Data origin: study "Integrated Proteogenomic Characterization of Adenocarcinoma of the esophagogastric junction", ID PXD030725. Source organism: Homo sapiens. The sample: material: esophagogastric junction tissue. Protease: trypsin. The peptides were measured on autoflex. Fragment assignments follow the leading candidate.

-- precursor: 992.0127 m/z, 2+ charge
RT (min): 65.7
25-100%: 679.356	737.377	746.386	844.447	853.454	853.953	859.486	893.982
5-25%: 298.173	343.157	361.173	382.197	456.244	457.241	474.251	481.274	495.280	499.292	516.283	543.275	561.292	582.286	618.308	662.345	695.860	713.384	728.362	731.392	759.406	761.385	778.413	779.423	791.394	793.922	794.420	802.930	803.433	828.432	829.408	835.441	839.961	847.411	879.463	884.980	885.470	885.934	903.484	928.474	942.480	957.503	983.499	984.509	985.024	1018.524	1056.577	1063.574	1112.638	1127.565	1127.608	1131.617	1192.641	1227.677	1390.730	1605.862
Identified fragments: [(481.274, "b(6)-H2O"), (499.292, "b(6)"), (516.283, "y(4)"), (662.345, "b(7)"), (679.356, "y(5)"), (761.385, "y(6)-NH3"), (778.413, "y(6)"), (791.394, "b(8)"), (879.463, "y(7)"), (885.934, "y(16)++"), (942.480, "y(17)++"), (983.499, "precursor-NH3++"), (1063.574, "y(9)"), (1192.641, "y(10)")]
Likeliest peptide: VIGGATYEEALTVYNLNR (90%)
Precursor error: -0.0 ppm
Explained intensity: 15%
Bond coverage: 10 of 17
From protein: Vacuolar protein sorting-associated protein 45 (VPS45, Q9NRW7)
Protein positions: 506-523
Organism: Homo sapiens
Neutral mass: 1982.011 Da
Peptide ends: one end was not made by the enzyme